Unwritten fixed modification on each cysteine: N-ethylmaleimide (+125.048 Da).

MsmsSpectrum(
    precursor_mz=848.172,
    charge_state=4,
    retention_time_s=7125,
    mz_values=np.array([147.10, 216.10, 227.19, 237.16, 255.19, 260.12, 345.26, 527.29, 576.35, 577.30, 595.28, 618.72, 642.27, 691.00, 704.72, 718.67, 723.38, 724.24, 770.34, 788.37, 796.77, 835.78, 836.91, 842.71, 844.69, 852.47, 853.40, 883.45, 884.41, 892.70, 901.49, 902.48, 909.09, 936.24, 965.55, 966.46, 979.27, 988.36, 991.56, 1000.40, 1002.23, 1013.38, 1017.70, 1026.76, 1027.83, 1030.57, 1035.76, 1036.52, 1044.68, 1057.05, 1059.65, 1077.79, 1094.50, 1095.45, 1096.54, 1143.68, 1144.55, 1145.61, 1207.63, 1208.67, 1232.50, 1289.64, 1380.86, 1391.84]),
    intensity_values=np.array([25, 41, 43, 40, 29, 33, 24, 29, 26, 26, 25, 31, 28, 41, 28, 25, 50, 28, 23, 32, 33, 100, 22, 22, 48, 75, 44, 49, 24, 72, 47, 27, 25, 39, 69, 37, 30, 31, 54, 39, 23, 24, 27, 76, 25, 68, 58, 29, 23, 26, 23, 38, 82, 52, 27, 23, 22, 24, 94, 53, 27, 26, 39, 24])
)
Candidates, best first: {"[Carbamyl]-IVKPNGEKPDEFESGISQALLELEM[Oxidation]NSDLK": 0.40}
Measured neutral mass: 3388.659 Da
Peak labels: y1 at 147.10 | y2 at 260.12 | y5 at 576.35 | b5-H2O at 577.30 | b19 3+ at 691.00 | y6 at 723.38 | y6 isotope at 724.24 | b15 2+ at 835.78 | y7 at 852.47 | y7 isotope at 853.40 | b16 2+ at 892.70 | b17 2+ at 936.24 | y8 at 965.55 | y8 isotope at 966.46 | b18 2+ at 1000.40 | b19 2+ at 1035.76 | y9 at 1094.50 | y9 isotope at 1095.45 | y10 at 1207.63 | y10 isotope at 1208.67 | y12 at 1391.84

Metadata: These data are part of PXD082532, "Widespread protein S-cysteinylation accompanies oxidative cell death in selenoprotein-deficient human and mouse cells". Species listed for the study: Homo sapiens and Mus musculus. Protein digestion was performed with trypsin. Acquisition details: instrument Orbitrap Fusion Lumos, fragmentation HCD. Fragment m/z values are accurate only to about 0.5.